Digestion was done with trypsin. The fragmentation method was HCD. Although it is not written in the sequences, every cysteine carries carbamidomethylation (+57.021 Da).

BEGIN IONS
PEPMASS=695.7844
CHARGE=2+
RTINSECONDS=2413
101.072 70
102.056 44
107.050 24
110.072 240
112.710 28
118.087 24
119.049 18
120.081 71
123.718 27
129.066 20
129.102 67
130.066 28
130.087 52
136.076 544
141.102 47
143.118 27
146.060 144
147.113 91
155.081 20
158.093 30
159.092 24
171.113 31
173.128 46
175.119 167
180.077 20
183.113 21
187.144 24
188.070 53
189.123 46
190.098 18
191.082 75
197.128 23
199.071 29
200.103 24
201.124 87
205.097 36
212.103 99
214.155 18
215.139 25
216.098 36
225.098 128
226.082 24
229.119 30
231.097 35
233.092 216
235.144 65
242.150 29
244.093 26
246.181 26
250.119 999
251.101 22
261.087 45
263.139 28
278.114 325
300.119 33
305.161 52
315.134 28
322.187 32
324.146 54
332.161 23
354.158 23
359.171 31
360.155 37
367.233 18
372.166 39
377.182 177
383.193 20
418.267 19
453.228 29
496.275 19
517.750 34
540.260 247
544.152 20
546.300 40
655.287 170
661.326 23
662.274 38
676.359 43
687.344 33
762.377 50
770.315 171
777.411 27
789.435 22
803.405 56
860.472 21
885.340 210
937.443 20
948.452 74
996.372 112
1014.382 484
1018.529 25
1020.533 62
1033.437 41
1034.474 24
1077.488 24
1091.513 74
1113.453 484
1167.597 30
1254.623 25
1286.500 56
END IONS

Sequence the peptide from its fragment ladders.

The neutral mass of the precursor (m/z 695.7844, 2+) is 1389.554 Da.

y ions, from the C-terminus, starting at water plus a proton (19.018):
y1 175.119: +156.101 = R
y2 322.187: +147.068 = F
y3 453.228: +131.041 = M
y4 540.260: +87.032 = S
y5 655.287: +115.027 = D
y6 770.315: +115.028 = D
y7 885.340: +115.025 = D
y8 1014.382: +129.042 = E
y9 1113.453: +99.071 = V
Step from the last y ion to MH+: 277.11 = a gap (could be N + Y, in either order)

Beginning at a proton (1.007), read the b ions from the N-terminus:
b2 278.114: +277.107 = a gap (could be N + Y, in either order)
b3 377.182: +99.068 = V

Sequence with mass gaps: [277.107 Da]VEDDDSMFR.

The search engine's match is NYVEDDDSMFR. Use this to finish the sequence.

- NY: calculated 277.106, observed 277.107
Total: 1389.551 Da calculated, 1389.554 Da from the precursor.

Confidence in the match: 99%
Identified fragments:
- a2, 250.119
- imm. Y, 136.076
- y9, 1113.453
- y8, 1014.382
- b2, 278.114
- y4, 540.260
- y7, 885.340
- b3, 377.182
- y6, 770.315
- y5, 655.287
- y1, 175.119
- y8-H2O, 996.372
- int(VE-CO), 201.124
- imm. F, 120.081
- int(YV-CO), 235.144
- y2-NH3, 305.161
- b2-NH3, 261.087
- imm. E, 102.056
- b3-NH3, 360.155
- y2, 322.187
- b3-H2O, 359.171
- y1-NH3, 158.093
- int(VE), 229.119
- y3, 453.228
- int(YV), 263.139
Probably mixed in: LWGPCTGTETIR/2 at m/z 695.84, with y6 676.359, y7 777.411, y8 937.443, y10 1091.513